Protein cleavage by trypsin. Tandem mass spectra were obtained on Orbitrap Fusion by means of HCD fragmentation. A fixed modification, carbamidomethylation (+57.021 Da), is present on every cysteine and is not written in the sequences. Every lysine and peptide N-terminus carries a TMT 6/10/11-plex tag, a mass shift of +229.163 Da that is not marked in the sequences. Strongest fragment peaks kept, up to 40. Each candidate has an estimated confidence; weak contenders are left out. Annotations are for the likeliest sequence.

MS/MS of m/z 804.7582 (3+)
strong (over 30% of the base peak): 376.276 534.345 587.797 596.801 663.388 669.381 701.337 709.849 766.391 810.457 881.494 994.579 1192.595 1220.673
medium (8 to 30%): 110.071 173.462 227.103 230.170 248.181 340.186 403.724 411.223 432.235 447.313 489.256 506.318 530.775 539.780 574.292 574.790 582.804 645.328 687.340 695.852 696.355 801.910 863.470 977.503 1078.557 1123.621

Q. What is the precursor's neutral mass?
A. M = (m/z − 1.00728) × 3 = 2411.253 Da.

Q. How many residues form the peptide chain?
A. A total of 17 residues.

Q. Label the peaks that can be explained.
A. 110.07 imm H, 227.10 internal PE, 230.17 cleaved tag, 340.19 internal PEL, 376.28 y(1), 403.72 b(4)^2, 411.22 internal PELA, 432.24 b(5)^2, 447.31 y(2), 489.26 b(6)^2, 506.32 b(2), 530.78 b(7)-H2O^2, 534.35 y(3), 539.78 b(7)^2, 587.80 b(8)-H2O^2, 596.80 b(8)^2, 645.33 b(9)^2, 663.39 y(4), 669.38 b(3), 687.34 internal PELAFE, 701.34 b(10)-NH3^2, 709.85 b(10)^2, 766.39 b(11)^2, 801.91 b(12)^2, 810.46 y(5), 863.47 b(5), 881.49 y(6), 977.50 b(6), 994.58 y(7), 1078.56 b(7), 1123.62 y(8), 1192.60 b(8), 1220.67 y(9)

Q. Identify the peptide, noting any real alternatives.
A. {"YLYHGNTNPELAFESAK": 0.99}

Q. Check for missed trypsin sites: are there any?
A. None were missed.

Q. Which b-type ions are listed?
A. b2, b3, b4, b5, b6, b7, b8, b9, b10, b11 and b12.

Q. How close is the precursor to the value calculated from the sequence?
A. The m/z should be 804.7582 in theory, so the error is 0.0 ppm.